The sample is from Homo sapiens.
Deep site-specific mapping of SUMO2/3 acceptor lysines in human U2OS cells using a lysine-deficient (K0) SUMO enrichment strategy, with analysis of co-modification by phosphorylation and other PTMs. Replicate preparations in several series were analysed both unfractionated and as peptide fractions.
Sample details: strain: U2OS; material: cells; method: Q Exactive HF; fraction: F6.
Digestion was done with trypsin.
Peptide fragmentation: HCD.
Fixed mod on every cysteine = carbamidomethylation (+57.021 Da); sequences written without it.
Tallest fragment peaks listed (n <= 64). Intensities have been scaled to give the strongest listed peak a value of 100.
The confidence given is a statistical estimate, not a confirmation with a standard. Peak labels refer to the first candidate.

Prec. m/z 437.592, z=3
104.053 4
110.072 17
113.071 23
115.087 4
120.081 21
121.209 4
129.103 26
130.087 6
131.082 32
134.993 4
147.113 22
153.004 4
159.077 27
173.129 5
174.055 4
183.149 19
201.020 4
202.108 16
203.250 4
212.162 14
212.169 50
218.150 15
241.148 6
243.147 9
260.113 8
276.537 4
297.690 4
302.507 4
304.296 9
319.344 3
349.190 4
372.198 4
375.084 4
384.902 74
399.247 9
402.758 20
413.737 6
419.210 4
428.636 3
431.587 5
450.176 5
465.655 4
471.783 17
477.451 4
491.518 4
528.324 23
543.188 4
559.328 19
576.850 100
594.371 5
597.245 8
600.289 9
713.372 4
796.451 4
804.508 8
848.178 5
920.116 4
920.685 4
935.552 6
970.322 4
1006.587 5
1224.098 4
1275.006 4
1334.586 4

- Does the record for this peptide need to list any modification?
  Negative.

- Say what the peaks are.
  147.113 = y1 | 218.150 = y2 | 349.190 = y3 | 559.328 = y5 | 471.783 = y8 2+ | 528.324 = y9 2+ | 576.850 = y10 2+ | 384.902 = y10 3+ | 159.077 = b2 | 129.103 = y1-H2O | 130.087 = y1-NH3 | 131.082 = a2 | 431.587 = precursor-H2O 3+ | 594.371 = int. PINRI | 104.053 = Imm-M

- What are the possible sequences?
  GTPINRIPIMAK
Probability: 0.99